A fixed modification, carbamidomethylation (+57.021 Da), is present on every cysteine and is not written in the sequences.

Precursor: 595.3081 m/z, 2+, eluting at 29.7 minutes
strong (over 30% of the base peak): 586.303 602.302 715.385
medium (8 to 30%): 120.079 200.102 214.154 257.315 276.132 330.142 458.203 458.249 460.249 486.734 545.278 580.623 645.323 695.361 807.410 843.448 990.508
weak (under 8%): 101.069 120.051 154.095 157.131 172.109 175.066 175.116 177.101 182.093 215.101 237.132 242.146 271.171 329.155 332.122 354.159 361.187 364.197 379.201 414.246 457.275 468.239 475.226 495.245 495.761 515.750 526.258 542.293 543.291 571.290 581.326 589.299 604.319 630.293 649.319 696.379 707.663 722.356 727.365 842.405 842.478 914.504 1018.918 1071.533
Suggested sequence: QAFQIGSPWR 99%
Formula: C55H80N16O14
Cleavages seen: 7 of 9
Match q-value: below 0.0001
Protein: Aldehyde dehydrogenase 1A1 (ALDH1A1, P00352)
Taxon: Homo sapiens
Order taken from the database: Q1-A2, P8-W9
Fragment ions:
101.069: a1
120.079: Imm-F
172.109: a2
175.116: y1
182.093: b2-18
200.102: b2
276.132: int FQ
329.155: b3-18
330.142: b3-17
458.203: b4-17
458.249: y3
475.226: b4
495.761: y8^2
545.278: y4
571.290: b5-17
586.303: p-18^2
602.302: y5
645.323: b6
715.385: y6
843.448: y7
990.508: y8

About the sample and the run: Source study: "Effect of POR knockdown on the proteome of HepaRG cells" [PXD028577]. Species of origin: Homo sapiens. Proteomic effects of CRISPR/Cas9-mediated POR knockdown in the human hepatic cell line HepaRG were studied. Two independent POR knockdown lines were compared with a vector control line using label-free LC-MS/MS, with three biological replicates each. Conditions of this sample: strain: HepaRG; material: differentiated HepaRG cells. Proteins were proteolysed with trypsin. MS used: 6550 iFunnel Q-TOF LC/MS.